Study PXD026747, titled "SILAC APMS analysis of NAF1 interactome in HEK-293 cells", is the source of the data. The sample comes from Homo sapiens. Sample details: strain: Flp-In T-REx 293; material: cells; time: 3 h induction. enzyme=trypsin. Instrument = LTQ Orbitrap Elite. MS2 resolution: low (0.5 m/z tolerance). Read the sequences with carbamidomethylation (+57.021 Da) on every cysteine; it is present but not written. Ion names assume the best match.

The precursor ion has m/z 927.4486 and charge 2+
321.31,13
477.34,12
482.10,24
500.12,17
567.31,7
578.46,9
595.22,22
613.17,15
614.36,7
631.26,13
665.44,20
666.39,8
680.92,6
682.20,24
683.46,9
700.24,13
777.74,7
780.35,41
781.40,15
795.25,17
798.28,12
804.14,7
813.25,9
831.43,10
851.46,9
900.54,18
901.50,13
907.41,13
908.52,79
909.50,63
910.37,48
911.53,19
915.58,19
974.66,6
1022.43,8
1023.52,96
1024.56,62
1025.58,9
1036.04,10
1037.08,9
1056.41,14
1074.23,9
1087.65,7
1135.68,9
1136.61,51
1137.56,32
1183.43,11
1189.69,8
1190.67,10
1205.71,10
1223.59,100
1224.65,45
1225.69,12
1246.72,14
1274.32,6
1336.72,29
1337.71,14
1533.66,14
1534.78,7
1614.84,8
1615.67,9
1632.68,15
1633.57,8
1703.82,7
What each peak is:
321.31: y3
477.34: y5
578.46: y6
665.44: y7
780.35: y8
851.46: y9
908.52: y10
1023.52: y11
1136.61: y12
1223.59: y13
1336.72: y14
631.26: b6
831.43: b8
1533.66: b16
1632.68: b17
1703.82: b18
1205.71: y13-H2O
500.12: b5-H2O
613.17: b6-H2O
700.24: b7-H2O
813.25: b8-H2O
1056.41: b11-H2O
1614.84: b17-H2O
614.36: b6-H2O iso1
666.39: y7 iso1
781.40: y8 iso1
1024.56: y11 iso1
1137.56: y12 iso1
1224.65: y13 iso1
1337.71: y14 iso1
1534.78: b16 iso1
1633.57: b17 iso1
Peptide: EEDGSLSLDGADSTGVVAK(+4) (99%)
Modifications: a SILAC label on K19
Formula: C75H120[2H]4N20O34
Monoisotopic mass: 1852.8840 Da
Matched intensity: 63%
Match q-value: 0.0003
Measured neutral mass: 1852.883 Da
Residues whose order the peaks leave open: E1-S5, G15-V16